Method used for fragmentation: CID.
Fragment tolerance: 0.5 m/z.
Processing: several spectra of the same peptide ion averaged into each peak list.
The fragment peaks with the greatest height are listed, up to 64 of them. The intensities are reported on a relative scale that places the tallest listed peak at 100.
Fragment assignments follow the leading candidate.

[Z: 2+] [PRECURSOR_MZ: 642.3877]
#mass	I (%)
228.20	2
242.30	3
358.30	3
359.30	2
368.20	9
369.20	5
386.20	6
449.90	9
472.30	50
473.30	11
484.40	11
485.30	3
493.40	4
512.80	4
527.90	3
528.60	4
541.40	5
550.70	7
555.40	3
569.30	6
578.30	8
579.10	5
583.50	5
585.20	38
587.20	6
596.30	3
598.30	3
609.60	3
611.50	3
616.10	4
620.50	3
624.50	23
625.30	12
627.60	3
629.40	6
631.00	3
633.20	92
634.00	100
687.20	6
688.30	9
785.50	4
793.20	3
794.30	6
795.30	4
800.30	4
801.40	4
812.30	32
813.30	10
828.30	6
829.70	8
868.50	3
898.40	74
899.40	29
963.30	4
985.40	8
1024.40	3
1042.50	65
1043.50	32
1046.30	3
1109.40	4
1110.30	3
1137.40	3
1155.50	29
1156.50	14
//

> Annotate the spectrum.
472.30 [y4], 587.20 [y5], 688.30 [y6], 898.40 [y8], 449.90 [y8++], 985.40 [y9], 1042.50 [y10], 1155.50 [y11], 386.20 [b4], 596.30 [b6], 812.30 [b8], 484.40 [y9-H2O++], 1024.40 [y10-H2O], 368.20 [b4-H2O], 794.30 [b8-H2O], 578.30 [b6-H2O or y11++], 633.20 [precursor-H2O++], 473.30 [y4 isotope], 813.30 [b8 isotope], 899.40 [y8 isotope], 1043.50 [y10 isotope], 1156.50 [y11 isotope]

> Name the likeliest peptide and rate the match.
1. KIGSPITDLALR (99%)